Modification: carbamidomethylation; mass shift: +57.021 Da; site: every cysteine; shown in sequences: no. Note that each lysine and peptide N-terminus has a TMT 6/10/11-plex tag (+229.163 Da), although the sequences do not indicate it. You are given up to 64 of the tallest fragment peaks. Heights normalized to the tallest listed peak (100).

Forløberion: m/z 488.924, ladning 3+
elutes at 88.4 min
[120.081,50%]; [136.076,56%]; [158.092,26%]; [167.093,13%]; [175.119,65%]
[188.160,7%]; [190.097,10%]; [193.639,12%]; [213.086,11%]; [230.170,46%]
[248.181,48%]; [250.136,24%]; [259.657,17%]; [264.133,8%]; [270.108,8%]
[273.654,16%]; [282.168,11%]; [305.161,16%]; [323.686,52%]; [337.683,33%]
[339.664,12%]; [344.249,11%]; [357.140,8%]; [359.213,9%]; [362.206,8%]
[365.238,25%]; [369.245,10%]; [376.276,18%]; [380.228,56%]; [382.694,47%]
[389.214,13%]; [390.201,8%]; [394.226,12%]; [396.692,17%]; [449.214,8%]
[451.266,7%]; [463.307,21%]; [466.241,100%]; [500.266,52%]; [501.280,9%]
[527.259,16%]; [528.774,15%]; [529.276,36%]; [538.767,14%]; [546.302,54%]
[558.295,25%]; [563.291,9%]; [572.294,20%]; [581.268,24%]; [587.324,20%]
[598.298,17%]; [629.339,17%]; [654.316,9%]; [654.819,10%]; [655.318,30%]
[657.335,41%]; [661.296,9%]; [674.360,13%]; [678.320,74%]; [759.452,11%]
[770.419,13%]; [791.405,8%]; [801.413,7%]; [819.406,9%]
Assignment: RCQLPDGSFR (high, 99%)
PTMs: only the fixed ones | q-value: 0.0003 | Taxon: Homo sapiens | Neutral mass: 1463.750 Da | Order not fixed by the main ion series: none
Explained peaks:
  120.08 immonium F
  158.09 y1-NH3
  175.12 y1
  193.64 b1(2+)
  213.09 internal-PD
  230.17 intact tag
  270.11 internal-PDG
  273.65 b2(2+)
  305.16 y2-NH3
  337.68 b3(2+)
  339.66 y6(2+)
  357.14 internal-PDGS
  394.23 b4(2+)
  449.21 y4-NH3
  466.24 y4
  500.27 b6(2+)
  528.77 b7(2+)
  529.28 b2-NH3
  546.30 b2
  563.29 b8-H2O(2+)
  572.29 b8(2+)
  581.27 y5
  657.34 b3-NH3
  661.30 y6-NH3
  674.36 b3
  678.32 y6
  770.42 b4-NH3
  791.41 y7

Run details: Biological source: Homo sapiens. Proteolytic enzyme: trypsin. Tandem mass spectra were obtained on Q Exactive by means of HCD fragmentation.